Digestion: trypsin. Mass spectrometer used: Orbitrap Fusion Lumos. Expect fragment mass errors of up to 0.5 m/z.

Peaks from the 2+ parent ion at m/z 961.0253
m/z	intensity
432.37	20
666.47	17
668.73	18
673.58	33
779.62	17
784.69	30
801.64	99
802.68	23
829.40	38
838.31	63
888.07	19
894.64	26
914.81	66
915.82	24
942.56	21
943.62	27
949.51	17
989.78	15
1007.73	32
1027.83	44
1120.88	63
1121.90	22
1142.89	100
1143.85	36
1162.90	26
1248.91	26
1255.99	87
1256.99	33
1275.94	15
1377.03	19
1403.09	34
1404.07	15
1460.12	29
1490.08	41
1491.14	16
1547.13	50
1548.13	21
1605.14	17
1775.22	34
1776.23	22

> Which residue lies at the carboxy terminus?
K, lysine.

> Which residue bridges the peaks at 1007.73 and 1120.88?
The step is 113.15; leucine or isoleucine (L/I) has residue mass 113.08 and matches it.

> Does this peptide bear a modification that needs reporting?
No, none.

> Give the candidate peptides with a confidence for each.
FVQSGFLDLIQQLDAVK
Estimated probability: 99%

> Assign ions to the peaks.
y4+ = 432.37, y6+ = 673.58, y7+ = 801.64, y8+ = 914.81, y9+ = 1027.83, y10+ = 1142.89, y11+ = 1255.99, y12+ = 1403.09, y13+ = 1460.12, y14+ = 1547.13, y15++ = 838.31, b6+ = 666.47, b7+ = 779.62, b8+ = 894.64, b9+ = 1007.73, b10+ = 1120.88, b11+ = 1248.91, b12+ = 1377.03, b13+ = 1490.08, b14+ = 1605.14, b16+ = 1775.22, y7-NH3+ = 784.69, b9-H2O+ = 989.78, y7+ M+1 = 802.68, y8+ M+1 = 915.82, b10+ M+1 = 1121.90, y10+ M+1 = 1143.85, y11+ M+1 = 1256.99, y12+ M+1 = 1404.07, b13+ M+1 = 1491.14, y14+ M+1 = 1548.13, b16+ M+1 = 1776.23

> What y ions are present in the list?
y4, y6, y7, y8, y9, y10, y11, y12, y13, y14 and y15.

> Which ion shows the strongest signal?
The peak at m/z 1142.89 is assigned to y10+, which represents the last 10 residues (DLIQQLDAVK), charge 1+.